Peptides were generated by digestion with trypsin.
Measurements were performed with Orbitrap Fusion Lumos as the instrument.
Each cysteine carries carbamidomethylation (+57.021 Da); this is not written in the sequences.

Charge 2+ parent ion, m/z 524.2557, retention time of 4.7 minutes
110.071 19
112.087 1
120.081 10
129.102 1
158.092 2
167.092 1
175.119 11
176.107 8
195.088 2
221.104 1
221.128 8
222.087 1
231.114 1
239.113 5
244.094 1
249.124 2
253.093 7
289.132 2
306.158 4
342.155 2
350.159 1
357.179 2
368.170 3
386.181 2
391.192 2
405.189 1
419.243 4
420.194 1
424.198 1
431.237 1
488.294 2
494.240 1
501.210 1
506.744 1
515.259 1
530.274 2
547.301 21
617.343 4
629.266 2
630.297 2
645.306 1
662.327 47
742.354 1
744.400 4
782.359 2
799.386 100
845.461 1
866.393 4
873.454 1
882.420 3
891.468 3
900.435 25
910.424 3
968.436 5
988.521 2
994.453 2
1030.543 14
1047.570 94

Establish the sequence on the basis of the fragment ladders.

The neutral mass is 1046.497 Da for the 2+ precursor at m/z 524.2557.

y ions, from the C-terminus, starting at water plus a proton (19.018):
y1 175.119: +156.101 = R
y2 306.158: +131.039 = M
y3 419.243: +113.085 = L/I
y4 547.301: +128.058 = Q
y5 662.327: +115.026 = D
y6 799.386: +137.059 = H
y7 900.435: +101.049 = T
From: last y ion; to: whole peptide (MH+); difference: 147.07 = F

b series, N-terminal end first, starting from the mass of a proton (1.007):
b2 249.124: +248.117 = a gap that may be F + T (this step gives no order)
b3 386.181: +137.057 = H
b4 501.210: +115.029 = D
b5 629.266: +128.056 = Q
b6 742.354: +113.088 = L/I
MH+ less water exceeds the last b ion by 287.14, corresponding to a gap that may be M + R, or T + W (this step gives no order)

The assignment is FTHDQIMR, and calculation gives its mass as 1046.497 Da. Caveat: nothing in these steps tells L from I.

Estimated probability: 99%
Identified fragments: imm H at 110.071, imm R-NH3 at 112.087, imm F at 120.081, y1-NH3 at 158.092, y1 at 175.119, internal TH-H2O at 221.104, a2 at 221.128, b2-H2O at 231.114, internal TH at 239.113, internal DQ at 244.094, b2 at 249.124, internal HD at 253.093, y2-NH3 at 289.132, y2 at 306.158, internal DQI at 357.179, b3-H2O at 368.170, b3 at 386.181, y6-H2O 2+ at 391.192, y3 at 419.243, b4 at 501.210, y4-NH3 at 530.274, y4 at 547.301, b5 at 629.266, y5-NH3 at 645.306, y5 at 662.327, b6 at 742.354, y6-NH3 at 782.359, y6 at 799.386, y7-H2O at 882.420, y7 at 900.435